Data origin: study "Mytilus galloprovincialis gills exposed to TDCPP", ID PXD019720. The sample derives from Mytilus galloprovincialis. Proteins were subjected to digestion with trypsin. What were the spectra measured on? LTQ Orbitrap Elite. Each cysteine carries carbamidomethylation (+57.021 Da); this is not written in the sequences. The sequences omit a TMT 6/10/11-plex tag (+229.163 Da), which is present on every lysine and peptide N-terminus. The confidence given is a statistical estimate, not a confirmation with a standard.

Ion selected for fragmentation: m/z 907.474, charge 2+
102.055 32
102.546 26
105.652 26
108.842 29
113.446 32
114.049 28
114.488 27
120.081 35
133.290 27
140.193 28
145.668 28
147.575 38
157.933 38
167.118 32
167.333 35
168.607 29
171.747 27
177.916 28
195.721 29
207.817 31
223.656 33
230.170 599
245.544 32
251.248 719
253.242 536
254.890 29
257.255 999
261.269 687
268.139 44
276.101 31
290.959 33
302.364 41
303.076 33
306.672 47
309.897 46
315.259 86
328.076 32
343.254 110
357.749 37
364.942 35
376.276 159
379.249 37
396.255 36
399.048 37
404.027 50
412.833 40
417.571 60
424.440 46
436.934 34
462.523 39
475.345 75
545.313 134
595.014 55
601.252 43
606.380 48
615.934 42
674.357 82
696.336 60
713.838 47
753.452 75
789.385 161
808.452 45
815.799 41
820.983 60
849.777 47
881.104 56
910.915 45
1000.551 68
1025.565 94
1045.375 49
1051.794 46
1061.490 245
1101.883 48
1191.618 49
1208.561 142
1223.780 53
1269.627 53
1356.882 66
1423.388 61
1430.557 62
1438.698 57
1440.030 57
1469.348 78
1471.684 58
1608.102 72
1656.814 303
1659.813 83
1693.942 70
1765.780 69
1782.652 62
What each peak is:
y1 +K: 376.276
y2 +V: 475.345
y3 +M: 606.380
y4 +F: 753.452
y7 +TGN: 1025.565
y9 +ED: 1269.627
y11 +SD: 1471.684
b1 +L: 343.254
b3 +SD: 545.313
b4 +E: 674.357
b5 +D: 789.385
b8 +TGN: 1061.490
b9 +F: 1208.561
a1: 315.259
imm. E: 102.055
imm. F: 120.081
intact tag: 230.170
Interpretation: LSDEDTGNFMVK
ID confidence: 99%
Chemical formula: C73[13C]8H130N16[15N]2O26S
Intensity explained: 26%
Cleavages seen: 8 of 11